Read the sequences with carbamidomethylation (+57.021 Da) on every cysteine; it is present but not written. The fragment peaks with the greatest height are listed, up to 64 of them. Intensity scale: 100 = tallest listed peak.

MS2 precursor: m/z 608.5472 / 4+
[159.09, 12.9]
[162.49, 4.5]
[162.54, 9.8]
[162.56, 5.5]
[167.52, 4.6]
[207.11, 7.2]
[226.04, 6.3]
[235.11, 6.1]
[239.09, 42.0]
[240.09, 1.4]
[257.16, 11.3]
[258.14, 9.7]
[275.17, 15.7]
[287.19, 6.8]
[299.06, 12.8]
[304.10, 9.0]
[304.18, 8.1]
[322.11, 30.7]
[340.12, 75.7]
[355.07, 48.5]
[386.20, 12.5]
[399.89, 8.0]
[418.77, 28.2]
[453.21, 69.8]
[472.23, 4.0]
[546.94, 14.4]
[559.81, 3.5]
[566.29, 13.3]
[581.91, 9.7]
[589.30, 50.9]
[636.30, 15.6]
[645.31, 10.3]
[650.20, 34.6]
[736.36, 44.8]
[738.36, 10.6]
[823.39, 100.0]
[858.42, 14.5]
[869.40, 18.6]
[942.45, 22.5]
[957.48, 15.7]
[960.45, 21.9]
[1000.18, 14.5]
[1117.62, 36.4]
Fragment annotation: W immonium = 159.09, internal SF-CO = 207.11, internal SF = 235.11, y2-H2O = 257.16, y2-NH3 = 258.14, y2 = 275.17, b3-H2O = 322.11, b3 = 340.12, y3-H2O = 386.20, b4 = 453.21, y8-NH3 2+ = 472.23, b5 = 566.29, y5 = 589.30, b10 2+ = 636.30, y11 2+ = 645.31, y6 = 736.36, y12 2+ = 738.36, y7 = 823.39, y14 2+ = 869.40, y8-H2O = 942.45, y8 = 960.45
Ranking:
1) DSHIIKDFWETVHSFGQEQK - 99%
Mods: none
Mass error: -0.3 ppm
Explained intensity: 62%
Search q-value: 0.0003

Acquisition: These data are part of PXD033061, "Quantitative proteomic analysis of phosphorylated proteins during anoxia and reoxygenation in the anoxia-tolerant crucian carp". The sample originates from Carassius carassius. Conditions of this sample: material: brain; extract: phosphopeptides (TiO2 enrichment). Digested with trypsin. Instrument for these spectra: Q Exactive.